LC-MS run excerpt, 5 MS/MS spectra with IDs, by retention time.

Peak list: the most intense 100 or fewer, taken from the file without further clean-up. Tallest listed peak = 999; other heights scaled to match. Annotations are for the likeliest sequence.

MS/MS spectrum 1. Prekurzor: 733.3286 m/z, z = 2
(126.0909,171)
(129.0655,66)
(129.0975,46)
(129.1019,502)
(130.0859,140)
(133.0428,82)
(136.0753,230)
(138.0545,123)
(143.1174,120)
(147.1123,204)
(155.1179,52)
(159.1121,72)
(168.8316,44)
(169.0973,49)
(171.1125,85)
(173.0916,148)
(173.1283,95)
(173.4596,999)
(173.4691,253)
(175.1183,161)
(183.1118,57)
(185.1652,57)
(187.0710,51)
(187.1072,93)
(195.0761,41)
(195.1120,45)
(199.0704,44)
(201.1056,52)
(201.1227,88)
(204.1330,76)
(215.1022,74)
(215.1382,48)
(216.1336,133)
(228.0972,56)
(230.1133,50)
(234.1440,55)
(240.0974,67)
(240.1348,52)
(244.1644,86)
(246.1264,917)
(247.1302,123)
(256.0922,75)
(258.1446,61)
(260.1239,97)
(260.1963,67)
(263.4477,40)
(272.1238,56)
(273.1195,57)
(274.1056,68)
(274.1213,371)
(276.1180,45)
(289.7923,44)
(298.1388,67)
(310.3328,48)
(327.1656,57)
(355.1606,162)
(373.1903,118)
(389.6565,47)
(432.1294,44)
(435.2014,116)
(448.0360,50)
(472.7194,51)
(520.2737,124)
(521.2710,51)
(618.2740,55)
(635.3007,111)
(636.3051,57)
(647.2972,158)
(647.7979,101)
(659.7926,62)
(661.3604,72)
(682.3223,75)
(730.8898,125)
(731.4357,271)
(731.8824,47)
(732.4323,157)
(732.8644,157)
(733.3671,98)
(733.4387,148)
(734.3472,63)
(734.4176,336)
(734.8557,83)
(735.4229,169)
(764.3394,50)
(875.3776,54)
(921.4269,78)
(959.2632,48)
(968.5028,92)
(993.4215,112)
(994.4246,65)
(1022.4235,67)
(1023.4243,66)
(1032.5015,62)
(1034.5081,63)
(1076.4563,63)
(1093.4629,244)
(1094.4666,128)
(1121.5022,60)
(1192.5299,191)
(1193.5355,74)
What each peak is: 147.1123 (y1 +K); 234.1440 (y2 +S); 520.2737 (y5 +GQT); 635.3007 (y6 +N(deam)); 764.3394 (y7 +E); 1022.4235 (y9 +EE); 1093.4629 (y10 +A); 1192.5299 (y11 +V); 274.1213 (b2 +C(cam)I); 373.1903 (b3 +V); 129.1019 (y1-H2O); 130.0859 (y1-NH3); 216.1336 (y2-H2O); 618.2740 (y6-NH3); 875.3776 (y8-H2O); 133.0428 (a1); 246.1264 (a2); 247.1302 (a2 isotope); 636.3051 (y6 isotope); 1023.4243 (y9 isotope); 1094.4666 (y10 isotope); 1193.5355 (y11 isotope)
Ranked matches:
1) C(cam)IVAEEEN(deam)GQTSK (prob. 0.98)

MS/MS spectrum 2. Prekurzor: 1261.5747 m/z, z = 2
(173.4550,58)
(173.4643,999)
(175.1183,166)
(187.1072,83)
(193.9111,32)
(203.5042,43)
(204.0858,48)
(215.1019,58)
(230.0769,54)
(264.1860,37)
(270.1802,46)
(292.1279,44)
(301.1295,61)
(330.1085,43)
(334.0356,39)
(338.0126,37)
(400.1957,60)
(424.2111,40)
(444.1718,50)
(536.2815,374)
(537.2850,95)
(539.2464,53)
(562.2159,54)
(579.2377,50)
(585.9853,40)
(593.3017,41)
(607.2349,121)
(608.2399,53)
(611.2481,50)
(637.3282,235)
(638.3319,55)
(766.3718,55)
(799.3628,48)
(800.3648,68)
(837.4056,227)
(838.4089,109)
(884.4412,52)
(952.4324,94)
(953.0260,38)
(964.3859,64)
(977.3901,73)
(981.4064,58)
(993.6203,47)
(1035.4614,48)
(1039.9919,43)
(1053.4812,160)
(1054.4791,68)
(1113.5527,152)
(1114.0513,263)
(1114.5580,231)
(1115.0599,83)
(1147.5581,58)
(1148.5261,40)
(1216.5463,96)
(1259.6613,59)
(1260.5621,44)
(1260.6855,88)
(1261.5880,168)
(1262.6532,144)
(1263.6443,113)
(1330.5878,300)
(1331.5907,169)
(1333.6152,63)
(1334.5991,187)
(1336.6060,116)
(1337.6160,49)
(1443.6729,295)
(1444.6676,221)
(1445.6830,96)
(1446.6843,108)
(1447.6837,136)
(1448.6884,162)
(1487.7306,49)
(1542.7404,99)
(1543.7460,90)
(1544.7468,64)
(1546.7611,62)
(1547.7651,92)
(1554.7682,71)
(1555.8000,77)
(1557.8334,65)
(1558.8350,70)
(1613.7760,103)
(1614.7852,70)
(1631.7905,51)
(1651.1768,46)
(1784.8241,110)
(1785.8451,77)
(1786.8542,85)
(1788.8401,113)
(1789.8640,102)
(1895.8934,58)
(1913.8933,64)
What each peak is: 175.1183 (y1 +R); 536.2815 (y4 +PYT); 637.3282 (y5 +T); 766.3718 (y6 +E); 837.4056 (y7 +A); 952.4324 (y8 +D); 1053.4812 (y9 +T); 1216.5463 (y10 +Y); 1330.5878 (y11 +N); 1443.6729 (y12 +I); 1542.7404 (y13 +V); 1613.7760 (y14 +A); 215.1019 (b2 +DV); 444.1718 (b4 +DN); 607.2349 (b5 +Y); 977.3901 (b9); 187.1072 (a2); 579.2377 (a5); 537.2850 (y4 isotope); 608.2399 (b5 isotope); 638.3319 (y5 isotope); 838.4089 (y7 isotope); 1054.4791 (y9 isotope); 1331.5907 (y11 isotope); 1444.6676 (y12 isotope); 1445.6830 (y12 2nd isotope); 1446.6843 (y12 3rd isotope); 1543.7460 (y13 isotope); 1544.7468 (y13 2nd isotope); 1614.7852 (y14 isotope)
Ranked matches:
1) DVDNYQGNAVINYTDAETPYTR via the M+3 peak (prob. 0.99)

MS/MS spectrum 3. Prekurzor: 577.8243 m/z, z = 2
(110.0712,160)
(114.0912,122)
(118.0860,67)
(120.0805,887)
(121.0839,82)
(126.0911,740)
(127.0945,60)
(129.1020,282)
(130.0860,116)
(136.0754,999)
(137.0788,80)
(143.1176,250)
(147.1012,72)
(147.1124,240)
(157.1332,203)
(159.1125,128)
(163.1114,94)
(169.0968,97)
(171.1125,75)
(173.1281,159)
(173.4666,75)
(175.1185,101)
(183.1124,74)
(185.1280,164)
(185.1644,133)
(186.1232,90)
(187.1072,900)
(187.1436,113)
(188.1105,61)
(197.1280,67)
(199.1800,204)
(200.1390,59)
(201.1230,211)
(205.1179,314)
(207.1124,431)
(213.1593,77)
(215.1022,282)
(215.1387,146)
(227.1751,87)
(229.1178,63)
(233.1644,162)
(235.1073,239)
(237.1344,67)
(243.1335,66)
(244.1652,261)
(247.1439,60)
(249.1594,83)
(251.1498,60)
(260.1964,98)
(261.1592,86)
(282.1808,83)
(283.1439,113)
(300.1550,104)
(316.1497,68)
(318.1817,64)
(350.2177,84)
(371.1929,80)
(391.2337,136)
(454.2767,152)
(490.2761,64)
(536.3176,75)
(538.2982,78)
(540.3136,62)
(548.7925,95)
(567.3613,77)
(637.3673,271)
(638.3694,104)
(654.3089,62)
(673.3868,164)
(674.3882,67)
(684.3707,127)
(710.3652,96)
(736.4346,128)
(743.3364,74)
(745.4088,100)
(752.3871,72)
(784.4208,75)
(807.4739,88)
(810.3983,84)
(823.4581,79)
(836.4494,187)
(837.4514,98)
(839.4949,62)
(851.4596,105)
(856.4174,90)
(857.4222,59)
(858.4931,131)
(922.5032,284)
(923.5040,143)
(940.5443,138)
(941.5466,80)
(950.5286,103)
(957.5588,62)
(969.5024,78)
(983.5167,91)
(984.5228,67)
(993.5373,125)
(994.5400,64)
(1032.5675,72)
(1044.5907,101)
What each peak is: 118.0860 (y1 +V); 205.1179 (y2 +S); 540.3136 (y5 +HVV); 839.4949 (y8 +SVI); 940.5443 (y9 +T); 215.1022 (b2 +DV); 316.1497 (b3 +T); 752.3871 (b7); 851.4596 (b8 +V); 950.5286 (b9 +V); 187.1072 (a2); 110.0712 (immonium H); 188.1105 (a2 isotope); 941.5466 (y9 isotope)
Ranked matches:
1) DVTSVIHVVSV (prob. 0.85)
Cleavage: one end was not made by the enzyme

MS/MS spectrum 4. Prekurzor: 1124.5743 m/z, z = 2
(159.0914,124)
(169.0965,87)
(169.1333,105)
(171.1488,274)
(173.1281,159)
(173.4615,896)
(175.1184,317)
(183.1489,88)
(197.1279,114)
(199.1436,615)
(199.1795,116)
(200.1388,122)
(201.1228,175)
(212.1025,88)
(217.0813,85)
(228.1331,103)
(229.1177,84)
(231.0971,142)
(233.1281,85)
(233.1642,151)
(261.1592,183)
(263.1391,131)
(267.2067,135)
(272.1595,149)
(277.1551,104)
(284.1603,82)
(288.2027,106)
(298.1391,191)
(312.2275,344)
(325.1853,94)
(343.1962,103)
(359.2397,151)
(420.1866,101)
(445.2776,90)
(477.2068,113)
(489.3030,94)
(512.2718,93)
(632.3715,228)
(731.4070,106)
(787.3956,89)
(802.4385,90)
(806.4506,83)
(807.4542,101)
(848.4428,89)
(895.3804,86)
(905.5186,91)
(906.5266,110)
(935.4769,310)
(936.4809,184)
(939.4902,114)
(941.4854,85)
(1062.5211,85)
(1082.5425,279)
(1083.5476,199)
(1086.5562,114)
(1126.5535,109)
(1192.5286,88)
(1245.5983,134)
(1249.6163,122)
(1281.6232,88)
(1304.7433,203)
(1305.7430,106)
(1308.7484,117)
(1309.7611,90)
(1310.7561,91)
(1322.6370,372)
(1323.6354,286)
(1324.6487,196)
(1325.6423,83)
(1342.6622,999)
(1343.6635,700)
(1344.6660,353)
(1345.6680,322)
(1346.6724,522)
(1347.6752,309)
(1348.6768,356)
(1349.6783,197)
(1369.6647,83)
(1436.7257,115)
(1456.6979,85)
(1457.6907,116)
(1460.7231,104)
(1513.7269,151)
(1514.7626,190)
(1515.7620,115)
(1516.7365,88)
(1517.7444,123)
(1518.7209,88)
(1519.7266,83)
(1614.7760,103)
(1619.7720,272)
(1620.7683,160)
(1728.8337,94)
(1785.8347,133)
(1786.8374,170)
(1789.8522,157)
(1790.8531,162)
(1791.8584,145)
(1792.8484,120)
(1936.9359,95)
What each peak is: 175.1184 (y1 +R); 288.2027 (y2 +L); 359.2397 (y3 +A); 632.3715 (y6 +TTA); 848.4428 (y8 +TD); 935.4769 (y9 +S); 1082.5425 (y10 +F); 1245.5983 (y11 +Y); 1342.6622 (y12 +P); 936.4809 (y9 isotope); 1083.5476 (y10 isotope); 1343.6635 (y12 isotope); 1344.6660 (y12 2nd isotope); 1345.6680 (y12 3rd isotope)
Ranked matches:
1) IVIFAGGTGSPYFSTDTTAALR via the M+3 peak (prob. 0.90)

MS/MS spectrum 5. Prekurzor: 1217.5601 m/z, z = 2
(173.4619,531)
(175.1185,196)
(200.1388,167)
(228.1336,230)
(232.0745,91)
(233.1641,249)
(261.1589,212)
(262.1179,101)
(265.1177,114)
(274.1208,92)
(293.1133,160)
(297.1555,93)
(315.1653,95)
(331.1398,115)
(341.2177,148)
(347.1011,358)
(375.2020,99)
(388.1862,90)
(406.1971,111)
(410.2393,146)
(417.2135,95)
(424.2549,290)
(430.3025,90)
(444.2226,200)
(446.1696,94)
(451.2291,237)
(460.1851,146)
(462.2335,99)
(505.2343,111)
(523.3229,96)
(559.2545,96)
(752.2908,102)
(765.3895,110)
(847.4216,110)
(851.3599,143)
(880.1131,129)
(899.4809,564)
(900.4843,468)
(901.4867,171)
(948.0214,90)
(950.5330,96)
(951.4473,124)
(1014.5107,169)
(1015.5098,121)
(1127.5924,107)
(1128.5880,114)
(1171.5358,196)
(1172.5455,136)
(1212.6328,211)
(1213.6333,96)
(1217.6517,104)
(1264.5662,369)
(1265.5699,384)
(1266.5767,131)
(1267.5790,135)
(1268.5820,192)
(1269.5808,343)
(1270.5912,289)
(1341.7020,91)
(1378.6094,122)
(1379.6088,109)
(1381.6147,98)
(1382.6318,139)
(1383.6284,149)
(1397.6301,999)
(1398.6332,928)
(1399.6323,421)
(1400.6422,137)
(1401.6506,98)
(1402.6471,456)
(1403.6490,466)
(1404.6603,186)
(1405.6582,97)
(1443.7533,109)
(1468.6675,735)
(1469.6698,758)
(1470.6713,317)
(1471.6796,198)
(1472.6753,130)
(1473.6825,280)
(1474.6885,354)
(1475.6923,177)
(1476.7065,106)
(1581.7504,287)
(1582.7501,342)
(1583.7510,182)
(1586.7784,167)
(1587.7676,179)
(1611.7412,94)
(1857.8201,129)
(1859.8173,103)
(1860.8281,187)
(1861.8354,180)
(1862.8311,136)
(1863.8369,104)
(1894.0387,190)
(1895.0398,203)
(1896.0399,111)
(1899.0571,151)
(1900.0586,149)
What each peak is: 175.1185 (y1 +R); 505.2343 (y5); 765.3895 (y7 +IF); 951.4473 (y9 +GE); 1171.5358 (y11 +GY); 1397.6301 (y13 +PE); 1468.6675 (y14 +A); 1581.7504 (y15 +I); 293.1133 (b2 +EY); 406.1971 (b3 +L); 752.2908 (b6 +C(cam)AD); 851.3599 (b7 +V); 388.1862 (b3-H2O); 265.1177 (a2); 262.1179 (int. FGG); 347.1011 (int. C(cam)AD); 375.2020 (int. IFGG); 446.1696 (int. C(cam)ADV); 460.1851 (int. LC(cam)AD); 1172.5455 (y11 isotope); 1398.6332 (y13 isotope); 1399.6323 (y13 2nd isotope); 1400.6422 (y13 3rd isotope); 1469.6698 (y14 isotope); 1470.6713 (y14 2nd isotope); 1471.6796 (y14 3rd isotope); 1582.7501 (y15 isotope); 1583.7510 (y15 2nd isotope)
Ranked matches:
1) EYLC(cam)ADVIAPEGYGEIFGGSER via the M+2 peak (prob. 0.99)

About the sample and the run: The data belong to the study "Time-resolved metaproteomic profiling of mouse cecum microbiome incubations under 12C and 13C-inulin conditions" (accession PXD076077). Proteins were digested with trypsin. The spectra come from Orbitrap Fusion, and fragmentation was by HCD.